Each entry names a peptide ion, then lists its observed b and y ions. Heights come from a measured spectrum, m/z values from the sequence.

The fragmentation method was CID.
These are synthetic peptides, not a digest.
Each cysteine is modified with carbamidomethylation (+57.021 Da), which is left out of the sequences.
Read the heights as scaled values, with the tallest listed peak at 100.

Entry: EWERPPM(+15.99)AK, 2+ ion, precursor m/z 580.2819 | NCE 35
218.150	7	y(2)+
280.149	11	y(5)++
316.129	7	b(2)+
358.200	21	y(6)++
422.721	11	y(7)++
445.172	7	b(3)+
462.238	11	y(4)+
471.711	46	b(7)++
507.229	43	b(8)++
515.761	100	y(8)++
559.291	89	y(5)+
601.273	54	b(4)+
698.326	7	b(5)+
715.392	39	y(6)+
844.435	39	y(7)+
942.414	14	b(7)+
1013.451	29	b(8)+
1030.514	4	y(8)+

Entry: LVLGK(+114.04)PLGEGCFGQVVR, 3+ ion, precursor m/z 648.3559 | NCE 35
213.160	9	b(2)+
274.187	1	y(2)+
326.244	3	b(3)+
353.206	1	y(6)++
373.256	2	y(3)+
383.265	1	b(4)+
433.221	2	y(7)++
461.732	3	y(8)++
501.314	3	y(4)+
511.306	1	b(9)++
526.253	2	y(9)++
539.816	2	b(10)++
554.764	5	y(10)++
558.336	8	y(5)+
611.306	2	y(11)++
619.832	7	b(11)++
625.403	13	b(5)+
659.832	15	y(12)++
693.366	2	b(12)++
705.404	5	y(6)+
722.456	2	b(6)+
780.901	7	y(13)++
785.906	2	b(14)++
809.412	43	y(14)++
835.540	4	b(7)+
865.435	100	y(7)+
884.974	3	b(16)++
915.488	4	y(16)++
922.456	3	y(8)+
1021.604	1	b(9)+
1108.520	1	y(10)+
1318.657	1	y(12)+

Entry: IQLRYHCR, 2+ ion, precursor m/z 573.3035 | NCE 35
175.119	31	y(1)+
242.150	50	b(2)+
256.171	4	b(4)++
318.140	15	y(4)++
335.150	26	y(2)+
337.703	2	b(5)++
355.234	11	b(3)+
396.190	11	y(5)++
406.232	17	b(6)++
452.732	20	y(6)++
472.209	63	y(3)+
486.248	56	b(7)++
511.335	57	b(4)+
516.761	57	y(7)++
635.272	100	y(4)+
674.398	22	b(5)+
811.457	83	b(6)+
904.457	6	y(6)+
971.488	59	b(7)+

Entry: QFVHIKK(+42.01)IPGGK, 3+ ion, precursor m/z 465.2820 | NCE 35
147.113	6	y(1)+
204.134	2	y(2)+
256.634	58	b(4)++
261.156	3	y(3)+
276.134	6	b(2)+
321.203	12	y(6)++
358.208	63	y(4)+
375.203	2	b(3)+
377.224	2	b(6)++
385.250	25	y(7)++
441.792	43	y(8)++
471.293	7	y(5)+
510.322	100	y(9)++
512.262	18	b(4)+
518.819	7	b(8)++
559.856	61	y(10)++
567.345	4	b(9)++
624.367	14	b(11)++
625.346	10	b(5)+
633.390	13	y(11)++
641.398	13	y(6)+
753.441	1	b(6)+
769.493	3	y(7)+
1019.636	2	y(9)+

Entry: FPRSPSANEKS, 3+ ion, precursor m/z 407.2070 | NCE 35
234.145	1	y(2)+
239.119	3	y(4)++
245.128	4	b(2)+
274.637	3	y(5)++
293.161	3	b(5)++
336.677	21	b(6)++
363.187	14	y(3)+
366.680	18	y(7)++
372.195	22	b(7)++
401.230	100	b(3)+
429.217	5	b(8)++
477.230	18	y(4)+
488.262	22	b(4)+
493.738	10	b(9)++
536.773	96	y(10)++
548.267	14	y(5)+
557.786	14	b(10)++
635.299	3	y(6)+
672.346	3	b(6)+
743.383	3	b(7)+

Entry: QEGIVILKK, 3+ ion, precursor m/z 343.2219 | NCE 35
147.113	9	y(1)+
194.650	9	y(3)++
251.192	25	y(4)++
258.108	9	b(2)+
275.208	8	y(2)+
300.726	100	y(5)++
315.130	11	b(3)+
357.268	4	y(6)++
385.779	99	y(7)++
388.292	26	y(3)+
428.214	8	b(4)+
441.276	8	b(8)++
450.300	9	y(8)++
501.376	16	y(4)+
527.282	8	b(5)+
600.444	3	y(5)+

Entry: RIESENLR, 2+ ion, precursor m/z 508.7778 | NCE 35
175.119	50	y(1)+
270.192	11	b(2)+
288.203	11	y(2)+
399.235	67	b(3)+
402.246	78	y(3)+
486.267	28	b(4)+
531.289	6	y(4)+
615.310	83	b(5)+
618.321	89	y(5)+
729.353	100	b(6)+
747.363	50	y(6)+
842.437	89	b(7)+
860.447	89	y(7)+

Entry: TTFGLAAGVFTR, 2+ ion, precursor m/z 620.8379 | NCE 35
203.103	3	b(2)+
276.167	9	y(2)+
350.171	2	b(3)+
361.203	2	y(7)++
407.193	7	b(4)+
417.745	2	y(8)++
423.235	46	y(3)+
446.256	1	y(9)++
520.277	85	b(5)+
522.303	18	y(4)+
570.314	3	y(11)++
579.325	100	y(5)+
591.314	24	b(6)+
650.362	76	y(6)+
662.351	26	b(7)+
719.372	6	b(8)+
721.399	80	y(7)+
818.441	16	b(9)+
834.483	11	y(8)+
891.505	26	y(9)+
965.509	7	b(10)+
1038.573	20	y(10)+
1066.557	4	b(11)+

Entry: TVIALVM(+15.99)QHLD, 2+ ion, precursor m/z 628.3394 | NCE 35
201.123	11	b(2)+
247.129	4	y(2)+
314.207	18	b(3)+
384.188	11	y(3)+
385.245	21	b(4)+
436.221	7	y(7)++
471.739	32	y(8)++
498.329	36	b(5)+
505.279	29	b(9)++
512.246	18	y(4)+
528.281	100	y(9)++
561.821	50	b(10)++
577.816	7	y(10)++
597.397	68	b(6)+
659.282	61	y(5)+
744.432	14	b(7)+
758.350	86	y(6)+
871.434	46	y(7)+
872.491	25	b(8)+
942.471	57	y(8)+
1009.550	14	b(9)+
1055.555	36	y(9)+

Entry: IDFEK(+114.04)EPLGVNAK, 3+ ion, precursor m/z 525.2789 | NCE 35
229.118	22	b(2)+
332.193	5	y(3)+
349.713	100	y(7)++
374.187	3	b(5)++
376.187	5	b(3)+
414.235	3	y(8)++
431.261	9	y(4)+
438.709	22	b(6)++
487.235	19	b(7)++
488.283	74	y(5)+
505.229	15	b(4)+
535.304	14	y(9)++
543.777	19	b(8)++
572.288	3	b(9)++
599.825	12	y(10)++
601.367	19	y(6)+
673.359	92	y(11)++
698.420	55	y(7)+
730.873	22	y(12)++
747.367	8	b(5)+
827.462	2	y(8)+
876.410	33	b(6)+
973.463	2	b(7)+

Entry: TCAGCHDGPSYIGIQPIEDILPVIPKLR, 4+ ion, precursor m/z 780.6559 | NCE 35
411.782	3	y(7)++
468.324	2	y(8)++
501.648	4	y(13)+++
513.351	5	y(4)+
524.866	1	y(9)++
544.335	2	y(14)+++
582.379	2	y(10)++
603.719	8	b(11)++
626.435	1	y(5)+
638.731	5	y(17)+++
646.900	10	y(11)++
660.261	13	b(12)++
688.772	8	b(13)++
693.086	1	y(18)+++
703.443	2	y(12)++
722.096	2	y(19)+++
745.314	14	b(14)++
751.969	100	y(13)++
754.447	5	y(20)+++
802.261	2	b(7)+
809.343	18	b(15)++
815.998	21	y(14)++
822.556	14	y(7)+
857.869	3	b(16)++
859.282	1	b(8)+
872.540	9	y(15)++
901.051	71	y(16)++
929.834	5	y(25)+++
935.640	2	y(8)+
953.513	22	y(26)+++
957.593	12	y(17)++
978.933	2	b(18)++
1036.446	4	b(19)++
1039.125	3	y(18)++
1043.367	1	b(10)+
1048.724	1	y(9)+
1092.988	4	b(20)++
1206.430	3	b(11)+
1319.514	3	b(12)+
1376.536	2	b(13)+
1489.620	1	b(14)+

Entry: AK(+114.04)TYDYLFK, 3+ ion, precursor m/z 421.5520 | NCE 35
147.113	7	y(1)+
157.595	4	b(2)++
204.136	7	y(3)++
208.119	4	b(3)++
285.668	50	y(4)++
289.650	12	b(4)++
294.181	47	y(2)+
314.182	43	b(2)+
343.181	22	y(5)++
347.164	64	b(5)++
407.265	100	y(3)+
415.230	82	b(3)+
428.695	5	b(6)++
475.237	70	y(7)++
485.237	26	b(7)++
558.772	5	b(8)++
570.329	47	y(4)+
578.293	10	b(4)+
596.306	5	y(8)++
685.356	58	y(5)+
693.320	30	b(5)+
848.419	7	y(6)+
856.384	13	b(6)+
949.467	2	y(7)+
969.468	2	b(7)+